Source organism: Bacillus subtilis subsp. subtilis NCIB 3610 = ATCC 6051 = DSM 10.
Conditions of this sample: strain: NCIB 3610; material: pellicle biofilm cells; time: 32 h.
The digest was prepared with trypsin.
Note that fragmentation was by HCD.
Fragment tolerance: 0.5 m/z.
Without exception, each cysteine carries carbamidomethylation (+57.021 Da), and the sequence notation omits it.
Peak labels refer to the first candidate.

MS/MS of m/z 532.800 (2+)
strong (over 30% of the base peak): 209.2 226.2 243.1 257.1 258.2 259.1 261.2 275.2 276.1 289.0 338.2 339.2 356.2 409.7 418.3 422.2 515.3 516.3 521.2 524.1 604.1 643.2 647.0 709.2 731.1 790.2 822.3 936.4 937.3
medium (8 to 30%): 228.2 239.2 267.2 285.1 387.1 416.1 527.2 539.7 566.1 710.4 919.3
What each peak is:
275.2,y(2) +QK
422.2,y(3) +F
521.2,y(4) +V
261.2,y(4)++
709.2,y(6) +GM
822.3,y(7) +I
936.4,y(8) +N
243.1,b(2) +KN
356.2,b(3) +I
643.2,b(6) +GMV
790.2,b(7) +F
257.1,y(2)-H2O
919.3,y(8)-NH3
338.2,b(3)-H2O
527.2,b(5)-NH3
710.4,y(6) isotope
937.3,y(8) isotope
ID: KNIGMVFQK
Confidence in the match: very strong
Calculated mass: 1063.5848 Da | Intensity explained: 49% | Backbone bonds with an ion: 6 of 8 | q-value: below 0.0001 | Source protein: Phosphate import ATP-binding protein PstB 1 (pstB1, P46342) | Position in protein: 94-102 | Species: Bacillus subtilis